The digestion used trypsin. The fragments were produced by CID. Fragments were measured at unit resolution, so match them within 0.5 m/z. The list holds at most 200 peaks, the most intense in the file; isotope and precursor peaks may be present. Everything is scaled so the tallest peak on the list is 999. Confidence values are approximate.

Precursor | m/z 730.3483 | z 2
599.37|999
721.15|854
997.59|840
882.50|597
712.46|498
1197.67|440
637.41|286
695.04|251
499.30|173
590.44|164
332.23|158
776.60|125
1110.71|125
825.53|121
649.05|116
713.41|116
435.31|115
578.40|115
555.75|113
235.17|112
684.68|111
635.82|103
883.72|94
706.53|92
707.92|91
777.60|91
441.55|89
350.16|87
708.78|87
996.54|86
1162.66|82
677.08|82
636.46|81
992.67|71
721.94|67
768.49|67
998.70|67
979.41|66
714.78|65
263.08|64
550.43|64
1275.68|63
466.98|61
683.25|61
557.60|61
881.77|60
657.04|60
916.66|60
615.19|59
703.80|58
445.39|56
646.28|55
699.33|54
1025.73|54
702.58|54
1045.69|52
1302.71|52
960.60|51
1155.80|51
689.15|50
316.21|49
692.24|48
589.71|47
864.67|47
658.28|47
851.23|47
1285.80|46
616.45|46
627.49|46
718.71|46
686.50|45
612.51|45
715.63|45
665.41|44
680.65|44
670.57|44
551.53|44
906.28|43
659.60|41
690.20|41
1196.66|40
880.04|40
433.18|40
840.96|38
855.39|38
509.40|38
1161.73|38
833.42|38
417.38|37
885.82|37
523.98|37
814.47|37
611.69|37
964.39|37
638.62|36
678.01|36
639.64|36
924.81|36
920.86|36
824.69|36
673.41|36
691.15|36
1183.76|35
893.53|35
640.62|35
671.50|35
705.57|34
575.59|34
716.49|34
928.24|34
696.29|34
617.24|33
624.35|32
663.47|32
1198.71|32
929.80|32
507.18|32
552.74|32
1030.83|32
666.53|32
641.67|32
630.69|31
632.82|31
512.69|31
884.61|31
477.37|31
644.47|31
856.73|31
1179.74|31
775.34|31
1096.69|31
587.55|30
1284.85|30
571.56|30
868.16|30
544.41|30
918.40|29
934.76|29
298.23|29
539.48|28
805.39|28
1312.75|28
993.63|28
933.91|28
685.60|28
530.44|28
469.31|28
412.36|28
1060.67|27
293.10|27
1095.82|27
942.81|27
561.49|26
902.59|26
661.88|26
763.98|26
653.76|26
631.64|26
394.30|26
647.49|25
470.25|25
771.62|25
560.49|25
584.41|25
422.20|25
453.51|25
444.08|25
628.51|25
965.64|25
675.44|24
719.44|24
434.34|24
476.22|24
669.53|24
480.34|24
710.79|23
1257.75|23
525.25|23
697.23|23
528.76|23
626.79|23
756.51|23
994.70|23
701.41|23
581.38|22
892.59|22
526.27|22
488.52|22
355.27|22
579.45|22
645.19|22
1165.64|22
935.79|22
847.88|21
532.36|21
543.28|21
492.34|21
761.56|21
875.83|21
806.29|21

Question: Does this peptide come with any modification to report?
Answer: Yep: a heavy SILAC label on R13.

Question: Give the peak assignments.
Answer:
y2 298.23
y3 435.31
y5 637.41
y6 768.49
y7 825.53
y8 882.50
y9 997.59
y9^2 499.30
y10 1110.71
y11 1197.67
y11^2 599.37
y12^2 649.05
b3 350.16
b5 578.40
b11 1162.66
b12 1275.68
y11-H2O^2 590.44
b3-H2O 332.23
b4-H2O 445.39
a2 235.17
parent-H2O^2 721.15
b5 iso1 579.45
y9 iso1 998.70
y11 iso1 1198.71

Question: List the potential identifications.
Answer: YVSIDGGMSDHIR[Label:13C(6)15N(4)]
Match probability: 99%